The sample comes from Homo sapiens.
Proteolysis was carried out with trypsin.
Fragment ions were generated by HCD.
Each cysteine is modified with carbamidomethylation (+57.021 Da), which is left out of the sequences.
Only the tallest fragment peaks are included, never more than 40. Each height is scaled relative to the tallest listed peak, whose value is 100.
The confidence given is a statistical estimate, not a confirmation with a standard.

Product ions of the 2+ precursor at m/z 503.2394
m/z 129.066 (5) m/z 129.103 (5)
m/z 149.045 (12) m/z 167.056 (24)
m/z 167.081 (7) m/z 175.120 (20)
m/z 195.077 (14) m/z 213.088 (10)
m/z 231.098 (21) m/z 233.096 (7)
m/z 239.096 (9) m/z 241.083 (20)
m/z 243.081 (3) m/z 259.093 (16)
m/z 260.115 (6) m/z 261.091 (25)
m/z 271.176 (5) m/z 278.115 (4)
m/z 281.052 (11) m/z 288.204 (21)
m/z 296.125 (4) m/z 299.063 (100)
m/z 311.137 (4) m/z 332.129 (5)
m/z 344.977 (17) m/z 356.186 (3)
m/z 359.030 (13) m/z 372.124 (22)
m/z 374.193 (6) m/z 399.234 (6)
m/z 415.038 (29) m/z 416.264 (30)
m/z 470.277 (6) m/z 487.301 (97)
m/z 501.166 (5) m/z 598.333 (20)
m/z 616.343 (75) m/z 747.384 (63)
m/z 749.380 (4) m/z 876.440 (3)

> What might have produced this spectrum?
EEMQ(deam)AQLR
Probability: 0.99
Alternative assignments: none found

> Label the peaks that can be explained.
y1 at 175.120, y2 at 288.204, y3 at 416.264, y4 at 487.301, y5 at 616.343, y6 at 747.384, y6++ at 374.193, b2 at 259.093, y2-NH3 at 271.176, y3-NH3 at 399.234, y4-NH3 at 470.277, b2-H2O at 241.083, b3-H2O at 372.124, b4-H2O at 501.166, a2 at 231.098, EM-CO internal at 233.096, EM-H2O internal at 243.081, EM internal at 261.091, MQ(deam)A internal at 332.129

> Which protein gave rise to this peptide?
SUN domain-containing protein 2 (SUN2, Q9UH99), residues 479 to 486.

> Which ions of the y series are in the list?
y1, y2, y3, y4, y5 and y6.

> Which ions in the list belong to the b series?
b2.

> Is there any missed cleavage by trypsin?
None.